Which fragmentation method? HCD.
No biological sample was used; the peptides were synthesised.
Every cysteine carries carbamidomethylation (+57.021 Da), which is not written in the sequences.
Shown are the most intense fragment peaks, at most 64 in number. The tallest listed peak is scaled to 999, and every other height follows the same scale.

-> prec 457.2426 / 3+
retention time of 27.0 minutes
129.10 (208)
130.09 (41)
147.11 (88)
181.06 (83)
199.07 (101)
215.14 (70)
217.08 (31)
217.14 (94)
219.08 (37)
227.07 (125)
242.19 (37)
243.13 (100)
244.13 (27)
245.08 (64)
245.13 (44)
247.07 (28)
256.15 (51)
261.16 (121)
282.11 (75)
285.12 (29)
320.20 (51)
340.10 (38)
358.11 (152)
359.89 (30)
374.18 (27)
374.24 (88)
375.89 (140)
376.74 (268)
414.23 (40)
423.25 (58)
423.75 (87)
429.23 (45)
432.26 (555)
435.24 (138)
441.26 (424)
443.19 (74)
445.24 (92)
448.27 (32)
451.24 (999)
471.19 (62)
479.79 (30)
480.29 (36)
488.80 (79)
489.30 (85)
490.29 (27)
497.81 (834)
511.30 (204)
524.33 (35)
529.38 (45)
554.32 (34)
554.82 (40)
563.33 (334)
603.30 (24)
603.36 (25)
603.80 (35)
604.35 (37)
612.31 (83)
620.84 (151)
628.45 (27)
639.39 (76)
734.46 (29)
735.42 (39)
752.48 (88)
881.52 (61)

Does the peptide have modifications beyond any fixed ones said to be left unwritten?
No, nothing to report.

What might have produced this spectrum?
EDMLELKHINK
Reliability: very strong, 99%

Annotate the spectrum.
mz,ion
129.10,y1-H2O
130.09,y1-NH3
147.11,y1
215.14,internal LE-CO
217.08,a2
217.14,internal ML-CO
219.08,internal DM-CO
227.07,b2-H2O
242.19,internal LK
243.13,internal LE
244.13,y2-NH3
245.08,b2
245.13,internal ML
247.07,internal DM
256.15,y4^2
261.16,y2
320.20,y5^2
358.11,b3-H2O
374.18,internal MLE
374.24,y3
375.89,y9^3
376.74,y6^2
414.23,y10^3
432.26,y7-H2O^2
441.26,y7^2
451.24,p-H2O^3
471.19,b4-H2O
488.80,y8-H2O^2
489.30,y8-NH3^2
497.81,y8^2
511.30,y4
554.32,y9-H2O^2
554.82,y9-NH3^2
563.33,y9^2
603.30,b10-H2O^2
603.80,b10-H2O^2 isotope
612.31,b10^2
620.84,y10^2
639.39,y5
752.48,y6
881.52,y7